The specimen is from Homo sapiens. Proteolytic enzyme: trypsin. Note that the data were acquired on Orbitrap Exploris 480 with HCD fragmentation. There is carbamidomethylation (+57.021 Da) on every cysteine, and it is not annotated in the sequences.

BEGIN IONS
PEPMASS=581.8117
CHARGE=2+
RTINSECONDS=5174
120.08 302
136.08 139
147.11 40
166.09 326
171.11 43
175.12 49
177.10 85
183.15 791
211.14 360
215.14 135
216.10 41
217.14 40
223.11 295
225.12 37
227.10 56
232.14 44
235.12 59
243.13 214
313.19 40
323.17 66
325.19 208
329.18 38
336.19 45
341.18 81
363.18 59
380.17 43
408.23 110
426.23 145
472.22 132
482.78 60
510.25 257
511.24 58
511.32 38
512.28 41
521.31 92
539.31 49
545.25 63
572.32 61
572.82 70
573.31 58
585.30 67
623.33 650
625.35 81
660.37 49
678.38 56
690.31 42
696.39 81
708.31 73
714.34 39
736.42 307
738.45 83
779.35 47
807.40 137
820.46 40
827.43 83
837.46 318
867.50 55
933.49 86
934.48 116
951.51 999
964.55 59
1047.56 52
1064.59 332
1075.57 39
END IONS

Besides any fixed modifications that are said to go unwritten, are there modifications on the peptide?
Negative.

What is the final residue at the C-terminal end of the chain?
It is phenylalanine (F).

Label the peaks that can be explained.
166.09 y1, 223.11 y2, 336.19 y3, 807.40 y8, 243.13 b2, 696.39 b7, 827.43 b8, 225.12 b2-18, 678.38 b7-18, 215.14 a2, 341.18 PGSV internal, 472.22 PGSVM internal, 585.30 PGSVML internal, 120.08 imm F

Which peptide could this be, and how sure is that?
ELLPGSVMLGF
ID confidence: confident, 99%
Other contenders: none in contention

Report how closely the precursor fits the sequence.
Computed m/z 581.8125, giving -1.3 ppm error.